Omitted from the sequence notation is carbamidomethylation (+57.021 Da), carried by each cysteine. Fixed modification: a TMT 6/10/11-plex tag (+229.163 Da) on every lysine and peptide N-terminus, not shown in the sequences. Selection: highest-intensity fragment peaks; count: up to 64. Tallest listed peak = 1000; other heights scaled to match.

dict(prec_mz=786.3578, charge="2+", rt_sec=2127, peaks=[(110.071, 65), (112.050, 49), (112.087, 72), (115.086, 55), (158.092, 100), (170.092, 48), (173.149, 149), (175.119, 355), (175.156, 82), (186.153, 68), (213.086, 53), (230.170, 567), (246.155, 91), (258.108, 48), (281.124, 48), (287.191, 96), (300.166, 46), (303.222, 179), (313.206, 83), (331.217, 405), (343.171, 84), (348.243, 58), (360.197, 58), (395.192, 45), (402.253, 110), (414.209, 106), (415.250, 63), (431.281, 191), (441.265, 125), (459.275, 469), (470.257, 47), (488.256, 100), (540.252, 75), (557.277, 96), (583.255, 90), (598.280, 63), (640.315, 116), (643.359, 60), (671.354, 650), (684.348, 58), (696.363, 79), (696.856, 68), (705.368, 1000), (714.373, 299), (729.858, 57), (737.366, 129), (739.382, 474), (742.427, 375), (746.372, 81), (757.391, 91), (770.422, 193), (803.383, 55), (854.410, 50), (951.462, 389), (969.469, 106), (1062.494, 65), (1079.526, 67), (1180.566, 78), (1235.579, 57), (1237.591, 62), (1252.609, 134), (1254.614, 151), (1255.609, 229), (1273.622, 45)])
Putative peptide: TQPDVM[+15.9949]S[+79.9663]QNAR (confidence 99%)
Elemental formula: C57[13C]4H104N18[15N]O25PS
Monoisotopic mass: 1570.7014 Da
Precursor error: -0.2 ppm
Explained intensity: 45%
Bond coverage: 8 of 10
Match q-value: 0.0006
Source protein: Serine/threonine-protein kinase SMG1 (SMG1, Q96Q15)
Location: 3550-3560
Species: Homo sapiens
Observed mass: 1570.701 Da
Residues the ladder does not order: P3-D4, M6-S7
Matched peaks: 112.087 is imm. R-NH3, 158.092 is y1-NH3, 175.119 is y1, 230.170 is cleaved tag, 246.155 is y2, 303.222 is a1, 331.217 is b1, 343.171 is y3-NH3, 360.197 is y3, 431.281 is a2, 441.265 is b2-H2O, 459.275 is b2, 488.256 is y4, 557.277 is y5-H3PO4, 643.359 is a4, 671.354 is b4, 737.366 is parent-H3PO4++, 742.427 is a5, 770.422 is b5, 803.383 is y7-H3PO4

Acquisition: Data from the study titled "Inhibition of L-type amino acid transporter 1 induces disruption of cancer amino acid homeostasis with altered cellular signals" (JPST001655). Material from Homo sapiens was analysed. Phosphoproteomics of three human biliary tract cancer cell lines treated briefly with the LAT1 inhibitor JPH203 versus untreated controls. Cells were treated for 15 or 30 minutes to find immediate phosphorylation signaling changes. Digestion of the proteins employed trypsin. Spectra were acquired on Q Exactive.